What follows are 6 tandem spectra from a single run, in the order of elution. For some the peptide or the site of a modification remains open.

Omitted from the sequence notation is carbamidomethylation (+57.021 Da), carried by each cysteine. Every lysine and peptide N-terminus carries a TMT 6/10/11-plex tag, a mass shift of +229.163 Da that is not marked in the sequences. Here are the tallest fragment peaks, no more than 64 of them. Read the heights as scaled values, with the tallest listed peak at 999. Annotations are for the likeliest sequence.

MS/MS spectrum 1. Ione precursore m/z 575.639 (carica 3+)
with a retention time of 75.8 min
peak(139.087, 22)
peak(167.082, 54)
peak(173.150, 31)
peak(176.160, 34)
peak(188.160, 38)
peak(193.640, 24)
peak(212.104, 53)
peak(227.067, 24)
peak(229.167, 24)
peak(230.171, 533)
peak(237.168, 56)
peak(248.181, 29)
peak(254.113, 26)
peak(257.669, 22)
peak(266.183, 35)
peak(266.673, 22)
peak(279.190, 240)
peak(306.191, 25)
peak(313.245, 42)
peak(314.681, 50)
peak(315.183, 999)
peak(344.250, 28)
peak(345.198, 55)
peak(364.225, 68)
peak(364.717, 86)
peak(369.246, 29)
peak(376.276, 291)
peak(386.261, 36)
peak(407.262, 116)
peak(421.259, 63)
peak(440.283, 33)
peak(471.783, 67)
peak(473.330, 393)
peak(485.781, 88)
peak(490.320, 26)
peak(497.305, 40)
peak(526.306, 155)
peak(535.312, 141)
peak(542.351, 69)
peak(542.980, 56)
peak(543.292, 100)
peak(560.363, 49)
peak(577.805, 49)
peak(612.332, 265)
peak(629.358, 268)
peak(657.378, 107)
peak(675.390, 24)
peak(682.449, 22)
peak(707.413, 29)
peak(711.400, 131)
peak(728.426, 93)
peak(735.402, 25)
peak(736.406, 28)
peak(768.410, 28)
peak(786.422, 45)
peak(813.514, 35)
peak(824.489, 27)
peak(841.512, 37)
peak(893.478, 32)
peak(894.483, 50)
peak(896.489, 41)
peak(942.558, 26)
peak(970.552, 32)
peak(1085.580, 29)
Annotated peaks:
* 193.640 = b1^2
* 230.171 = cleaved tag
* 237.168 = y2^2
* 257.669 = b3^2
* 315.183 = b4^2
* 364.717 = b5^2
* 376.276 = y1
* 421.259 = b6^2
* 440.283 = b2-17
* 473.330 = y2
* 485.781 = b7^2
* 497.305 = b3-17
* 542.351 = y3-98
* 542.980 = precursor-98^3
* 543.292 = b8^2
* 577.805 = b9-98^2
* 612.332 = b4-17
* 629.358 = b4
* 657.378 = y4-98
* 711.400 = b5-17
* 728.426 = b5
* 786.422 = y5-98
* 813.514 = a6
* 824.489 = b6-17
* 841.512 = b6
* 942.558 = a7
* 970.552 = b7
* 1085.580 = b8
Sequence: RAGDVLEDS[+79.9663]PK (almost certain, 99%)
Modifications: phosphorylation on S9
Chemical formula: C65[13C]8H124N17[15N]2O26P
Order not fixed by the main ion series: A2-G3

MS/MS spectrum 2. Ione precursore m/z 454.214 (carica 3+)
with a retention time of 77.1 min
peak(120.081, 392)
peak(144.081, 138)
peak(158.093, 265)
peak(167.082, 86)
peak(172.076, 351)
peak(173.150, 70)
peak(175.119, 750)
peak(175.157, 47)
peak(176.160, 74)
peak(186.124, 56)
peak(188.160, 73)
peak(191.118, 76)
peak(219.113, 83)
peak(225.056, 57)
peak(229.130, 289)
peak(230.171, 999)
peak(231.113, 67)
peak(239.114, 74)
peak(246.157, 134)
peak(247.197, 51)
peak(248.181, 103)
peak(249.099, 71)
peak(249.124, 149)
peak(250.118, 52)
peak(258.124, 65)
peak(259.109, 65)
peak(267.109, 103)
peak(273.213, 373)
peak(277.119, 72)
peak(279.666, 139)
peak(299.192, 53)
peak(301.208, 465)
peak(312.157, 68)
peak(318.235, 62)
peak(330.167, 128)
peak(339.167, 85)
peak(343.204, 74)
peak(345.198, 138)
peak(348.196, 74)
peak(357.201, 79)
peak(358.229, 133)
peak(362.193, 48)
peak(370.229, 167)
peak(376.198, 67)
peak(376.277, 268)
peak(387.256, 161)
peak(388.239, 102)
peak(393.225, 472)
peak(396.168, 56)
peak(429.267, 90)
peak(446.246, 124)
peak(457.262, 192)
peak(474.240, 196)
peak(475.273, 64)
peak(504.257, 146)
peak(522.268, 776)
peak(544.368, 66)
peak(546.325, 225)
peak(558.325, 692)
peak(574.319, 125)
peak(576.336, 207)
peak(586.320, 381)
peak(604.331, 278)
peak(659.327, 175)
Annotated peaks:
* 120.081 = imm(F)
* 158.093 = y1-17
* 175.119 = y1
* 191.118 = int. FA-28
* 219.113 = int. FA
* 229.130 = y2-17
* 230.171 = cleaved tag
* 239.114 = int. HE-28
* 246.157 = y2
* 249.099 = int. HE-18
* 249.124 = int. EF-28
* 259.109 = int. EF-18
* 267.109 = int. HE
* 273.213 = a1
* 277.119 = int. EF
* 301.208 = b1
* 330.167 = y5^2
* 370.229 = b2-18
* 376.198 = y3-17
* 388.239 = b2
* 393.225 = y3
* 457.262 = b3-98
* 504.257 = y4-18
* 522.268 = y4
* 604.331 = b4-98
* 659.327 = y5
Sequence: ASS[+79.9663]FHEFAR (highly likely, 95%) / AS[+79.9663]SFHEFAR (less likely, 5%)
The doubt is over which residue is modified.
Modifications: phosphorylation on S3
Chemical formula: C55[13C]4H87N15[15N]O19P
Order not fixed by the main ion series: S3-F4

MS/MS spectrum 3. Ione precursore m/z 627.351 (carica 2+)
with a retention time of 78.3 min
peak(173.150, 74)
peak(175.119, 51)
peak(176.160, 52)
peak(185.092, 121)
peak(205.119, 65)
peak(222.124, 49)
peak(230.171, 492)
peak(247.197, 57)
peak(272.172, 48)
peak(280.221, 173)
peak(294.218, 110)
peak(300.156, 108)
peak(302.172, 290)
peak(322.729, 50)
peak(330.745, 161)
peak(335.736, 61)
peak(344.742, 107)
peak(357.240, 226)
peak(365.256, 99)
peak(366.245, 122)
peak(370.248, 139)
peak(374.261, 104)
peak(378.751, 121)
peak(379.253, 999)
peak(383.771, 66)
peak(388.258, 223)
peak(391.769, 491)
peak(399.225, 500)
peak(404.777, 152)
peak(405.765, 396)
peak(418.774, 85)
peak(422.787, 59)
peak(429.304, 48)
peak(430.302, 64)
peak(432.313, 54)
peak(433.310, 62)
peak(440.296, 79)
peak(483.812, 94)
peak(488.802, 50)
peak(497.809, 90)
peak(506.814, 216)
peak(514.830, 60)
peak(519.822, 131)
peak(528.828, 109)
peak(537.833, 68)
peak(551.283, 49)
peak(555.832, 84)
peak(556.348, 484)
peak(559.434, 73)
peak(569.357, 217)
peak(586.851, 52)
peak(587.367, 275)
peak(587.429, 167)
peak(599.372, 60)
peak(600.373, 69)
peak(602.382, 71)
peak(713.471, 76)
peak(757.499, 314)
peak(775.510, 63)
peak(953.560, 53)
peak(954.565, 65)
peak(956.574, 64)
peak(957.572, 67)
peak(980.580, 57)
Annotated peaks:
* 205.119 = y2
* 230.171 = cleaved tag
* 302.172 = y3
* 399.225 = y4
* 519.822 = b6-98^2
* 559.434 = a1
* 587.429 = b1
* 757.499 = b3-98
Sequence: KTS[+79.9663]PPSV (highly likely, 90%) / KT[+79.9663]SPPSV (less likely, 5%)
The doubt is over which residue is modified.
Modifications: phosphorylation on S3
Chemical formula: C47[13C]8H95N10[15N]2O18P
Order not fixed by the main ion series: T2-S3, S6-V7

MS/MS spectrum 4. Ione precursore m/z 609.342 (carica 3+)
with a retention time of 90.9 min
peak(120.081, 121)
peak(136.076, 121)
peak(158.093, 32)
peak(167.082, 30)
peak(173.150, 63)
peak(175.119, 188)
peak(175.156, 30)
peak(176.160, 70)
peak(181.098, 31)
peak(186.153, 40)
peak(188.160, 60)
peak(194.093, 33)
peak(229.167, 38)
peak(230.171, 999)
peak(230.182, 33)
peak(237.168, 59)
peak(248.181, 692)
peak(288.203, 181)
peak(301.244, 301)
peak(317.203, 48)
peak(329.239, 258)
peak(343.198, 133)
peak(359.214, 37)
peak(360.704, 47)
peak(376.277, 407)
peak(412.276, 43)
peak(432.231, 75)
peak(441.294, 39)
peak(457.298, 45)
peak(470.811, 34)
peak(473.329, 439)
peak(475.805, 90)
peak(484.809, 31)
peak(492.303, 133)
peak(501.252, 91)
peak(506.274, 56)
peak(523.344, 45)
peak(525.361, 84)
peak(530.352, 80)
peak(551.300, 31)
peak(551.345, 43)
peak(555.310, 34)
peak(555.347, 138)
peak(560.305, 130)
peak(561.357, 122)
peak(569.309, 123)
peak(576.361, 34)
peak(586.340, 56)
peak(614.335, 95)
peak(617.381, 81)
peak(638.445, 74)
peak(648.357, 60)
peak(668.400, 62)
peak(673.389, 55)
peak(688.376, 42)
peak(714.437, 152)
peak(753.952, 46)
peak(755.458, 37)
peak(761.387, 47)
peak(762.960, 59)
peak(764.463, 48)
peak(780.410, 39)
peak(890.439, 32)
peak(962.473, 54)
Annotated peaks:
* 230.171 = cleaved tag
* 237.168 = y2^2
* 301.244 = a1
* 329.239 = b1
* 376.277 = y1
* 412.276 = b2-64
* 473.329 = y2
* 525.361 = b3-64
* 530.352 = y3
* 617.381 = y4
* 638.445 = b4-64
* 714.437 = y5
Sequence: VM[+15.9949]LLSRS[+79.9663]PSGPK (more likely than not, 70%) / VM[+15.9949]LLS[+79.9663]RSPSGPK (less likely, 30%)
The doubt is over which residue is modified.

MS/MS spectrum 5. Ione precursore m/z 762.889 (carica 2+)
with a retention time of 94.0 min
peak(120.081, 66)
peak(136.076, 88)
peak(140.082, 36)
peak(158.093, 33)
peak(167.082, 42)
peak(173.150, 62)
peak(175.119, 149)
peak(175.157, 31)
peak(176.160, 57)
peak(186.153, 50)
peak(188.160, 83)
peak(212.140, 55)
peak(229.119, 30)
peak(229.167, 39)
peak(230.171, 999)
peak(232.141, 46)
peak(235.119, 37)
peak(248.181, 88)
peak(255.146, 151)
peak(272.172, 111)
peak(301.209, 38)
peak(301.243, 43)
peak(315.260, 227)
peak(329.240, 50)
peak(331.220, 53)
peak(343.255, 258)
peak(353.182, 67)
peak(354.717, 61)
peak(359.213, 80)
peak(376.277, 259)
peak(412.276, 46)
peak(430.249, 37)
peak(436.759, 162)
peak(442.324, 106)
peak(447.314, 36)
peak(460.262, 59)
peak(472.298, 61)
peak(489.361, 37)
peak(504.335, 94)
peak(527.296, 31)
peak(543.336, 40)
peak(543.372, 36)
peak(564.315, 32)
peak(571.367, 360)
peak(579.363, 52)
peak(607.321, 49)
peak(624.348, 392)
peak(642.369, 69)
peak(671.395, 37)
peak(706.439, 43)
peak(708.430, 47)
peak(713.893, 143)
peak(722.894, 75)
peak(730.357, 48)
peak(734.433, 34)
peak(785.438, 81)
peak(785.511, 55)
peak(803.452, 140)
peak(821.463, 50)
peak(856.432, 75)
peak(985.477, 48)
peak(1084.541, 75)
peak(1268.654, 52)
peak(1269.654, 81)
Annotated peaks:
* 136.076 = imm(Y)
* 158.093 = y1-17
* 175.119 = y1
* 229.119 = int. VE
* 230.171 = cleaved tag
* 255.146 = y2-17
* 272.172 = y2
* 315.260 = a1
* 343.255 = b1
* 353.182 = int. PPSA
* 442.324 = b2
* 527.296 = y5
* 543.372 = a3
* 571.367 = b3
* 607.321 = y6-17
* 624.348 = y6
* 706.439 = a4
* 734.433 = b4
* 803.452 = b5-98
* 856.432 = y8-98
* 985.477 = y9-98
* 1084.541 = y10-98
Sequence: IVEYS[+79.9663]PPSAPR (almost certain, 99%)
Modifications: phosphorylation on S5
Chemical formula: C63[13C]4H107N15[15N]O22P
Order not fixed by the main ion series: P7-A9

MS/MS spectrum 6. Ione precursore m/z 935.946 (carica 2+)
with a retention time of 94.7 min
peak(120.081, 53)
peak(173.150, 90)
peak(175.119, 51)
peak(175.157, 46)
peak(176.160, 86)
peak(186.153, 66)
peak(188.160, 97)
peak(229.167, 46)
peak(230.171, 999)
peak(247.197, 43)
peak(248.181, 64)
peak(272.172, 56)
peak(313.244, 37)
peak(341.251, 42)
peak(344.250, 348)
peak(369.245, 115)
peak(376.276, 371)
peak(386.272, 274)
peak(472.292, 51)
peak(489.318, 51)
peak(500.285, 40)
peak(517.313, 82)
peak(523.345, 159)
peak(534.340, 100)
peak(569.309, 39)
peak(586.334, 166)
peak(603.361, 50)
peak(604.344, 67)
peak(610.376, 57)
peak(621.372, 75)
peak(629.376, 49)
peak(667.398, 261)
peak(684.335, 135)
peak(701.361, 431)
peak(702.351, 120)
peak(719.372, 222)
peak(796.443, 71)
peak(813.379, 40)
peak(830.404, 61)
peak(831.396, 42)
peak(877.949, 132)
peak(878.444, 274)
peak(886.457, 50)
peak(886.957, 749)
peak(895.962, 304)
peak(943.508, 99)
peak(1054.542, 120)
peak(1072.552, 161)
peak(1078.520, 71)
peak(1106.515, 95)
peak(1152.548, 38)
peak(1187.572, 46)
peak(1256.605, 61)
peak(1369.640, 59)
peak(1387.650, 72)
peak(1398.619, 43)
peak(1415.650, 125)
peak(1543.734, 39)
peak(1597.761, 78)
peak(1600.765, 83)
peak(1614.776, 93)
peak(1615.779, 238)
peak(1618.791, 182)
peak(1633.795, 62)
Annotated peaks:
* 120.081 = imm(F)
* 230.171 = cleaved tag
* 376.276 = y1
* 386.272 = b1
* 489.318 = a2
* 500.285 = b2-17
* 517.313 = b2
* 523.345 = y2
* 586.334 = b3-98
* 610.376 = y3
* 667.398 = y4
* 701.361 = b4-98
* 796.443 = y5
* 830.404 = b5-98
* 886.957 = precursor-98^2
* 943.508 = y6
* 1054.542 = y7-18
* 1072.552 = y7
* 1106.515 = b7-98
* 1187.572 = y8
* 1256.605 = y9-98
* 1387.650 = y10-98
Sequence: RMS[+79.9663]DEFEGSFK (almost certain, 99%)
Modifications: phosphorylation on S3
Chemical formula: C73[13C]8H126N17[15N]2O27PS
Order not fixed by the main ion series: none

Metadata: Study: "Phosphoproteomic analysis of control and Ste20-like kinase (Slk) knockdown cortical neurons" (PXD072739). The sample is from Mus musculus. Digestion: trypsin. Acquisition details: instrument Q Exactive, fragmentation HCD.